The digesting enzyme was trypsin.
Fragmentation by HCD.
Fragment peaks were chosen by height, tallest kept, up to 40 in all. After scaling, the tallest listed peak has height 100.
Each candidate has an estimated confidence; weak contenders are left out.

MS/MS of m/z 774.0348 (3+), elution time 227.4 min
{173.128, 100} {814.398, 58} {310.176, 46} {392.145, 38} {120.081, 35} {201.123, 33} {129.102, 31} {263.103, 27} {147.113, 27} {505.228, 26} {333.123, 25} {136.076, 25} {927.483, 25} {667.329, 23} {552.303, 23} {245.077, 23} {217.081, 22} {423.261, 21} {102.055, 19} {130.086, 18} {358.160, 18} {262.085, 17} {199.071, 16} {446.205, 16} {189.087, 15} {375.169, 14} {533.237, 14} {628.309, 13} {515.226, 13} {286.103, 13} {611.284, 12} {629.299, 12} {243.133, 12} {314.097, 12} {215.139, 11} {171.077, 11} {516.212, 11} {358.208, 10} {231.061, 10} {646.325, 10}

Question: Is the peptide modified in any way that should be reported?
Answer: Yes, namely oxidation on M5.

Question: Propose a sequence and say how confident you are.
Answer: TVANM(+15.99)LIDDTSSEIFDELYK
Confidence in the match: near certain, 99%

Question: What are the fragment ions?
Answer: 173.13 a2; 814.40 y6; 310.18 y2; 392.15 int. FDE; 120.08 immonium F; 201.12 b2; 129.10 y1-H2O; 263.10 int. FD; 147.11 y1; 505.23 int. EIFD; 333.12 int. ANM(+15.99); 136.08 immonium Y; 927.48 y7; 667.33 y5; 552.30 y4; 245.08 int. DE; 217.08 int. DT; 423.26 y3; 102.06 immonium E; 130.09 y1-NH3; 358.16 int. DEL; 262.09 int. NM(+15.99); 199.07 int. DT-H2O; 446.21 int. ANM(+15.99)L; 189.09 int. TS; 375.17 int. NM(+15.99)L; 533.24 b5; 628.31 b6-H2O; 515.23 b5-H2O; 629.30 b6-NH3; 243.13 int. EI; 215.14 int. EI-CO; 171.08 int. TS-H2O; 516.21 b5-NH3; 231.06 int. DD; 646.33 b6

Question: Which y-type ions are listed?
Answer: y1, y2, y3, y4, y5, y6 and y7.

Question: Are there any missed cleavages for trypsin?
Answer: It has none.